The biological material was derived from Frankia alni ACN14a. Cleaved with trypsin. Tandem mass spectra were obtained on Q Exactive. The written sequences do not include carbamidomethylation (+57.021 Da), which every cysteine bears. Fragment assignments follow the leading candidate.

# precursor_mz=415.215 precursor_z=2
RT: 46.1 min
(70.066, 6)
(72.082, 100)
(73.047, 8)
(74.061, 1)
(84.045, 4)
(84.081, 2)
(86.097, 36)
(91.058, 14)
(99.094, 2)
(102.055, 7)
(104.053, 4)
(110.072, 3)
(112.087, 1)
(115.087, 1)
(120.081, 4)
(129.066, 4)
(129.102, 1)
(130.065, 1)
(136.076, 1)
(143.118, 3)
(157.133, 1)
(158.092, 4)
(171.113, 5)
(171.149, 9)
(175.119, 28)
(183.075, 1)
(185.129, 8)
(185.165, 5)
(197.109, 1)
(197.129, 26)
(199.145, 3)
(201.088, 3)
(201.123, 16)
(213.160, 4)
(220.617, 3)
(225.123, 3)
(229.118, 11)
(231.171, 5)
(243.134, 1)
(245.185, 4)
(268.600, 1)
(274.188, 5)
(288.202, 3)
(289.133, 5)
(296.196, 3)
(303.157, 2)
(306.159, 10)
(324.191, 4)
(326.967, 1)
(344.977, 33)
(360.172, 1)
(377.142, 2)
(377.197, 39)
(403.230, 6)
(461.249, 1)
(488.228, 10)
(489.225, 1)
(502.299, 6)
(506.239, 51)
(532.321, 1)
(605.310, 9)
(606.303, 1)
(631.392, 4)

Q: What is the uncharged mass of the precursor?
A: It comes to 828.415 Da, via (m/z − 1.00728) × 2.

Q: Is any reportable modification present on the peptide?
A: Yes. Modification(s): cyclisation to pyroglutamate on the N-terminus.

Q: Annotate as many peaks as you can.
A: 175.119 y1 +R, 306.159 y2 +M, 377.197 y3 +A, 506.239 y4 +E, 605.310 y5 +V, 303.157 y5++, 225.123 b2 +[Gln->pyro-Glu]-QI, 324.191 b3 +V, 158.092 y1-NH3, 289.133 y2-NH3, 360.172 y3-NH3, 488.228 y4-H2O, 84.045 a1, 197.129 a2, 296.196 a3, 183.075 int. EA-H2O, 185.165 int. IV-CO, 201.088 int. EA, 201.123 int. VE-CO, 213.160 int. IV, 229.118 int. VE, 72.082 imm V, 86.097 imm L/I, 102.055 imm E, 104.053 imm M, 112.087 imm R-NH3

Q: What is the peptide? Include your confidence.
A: [Gln->pyro-Glu]-QIVEAMR (confidence 0.99)

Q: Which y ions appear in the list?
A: y1, y2, y3, y4 and y5.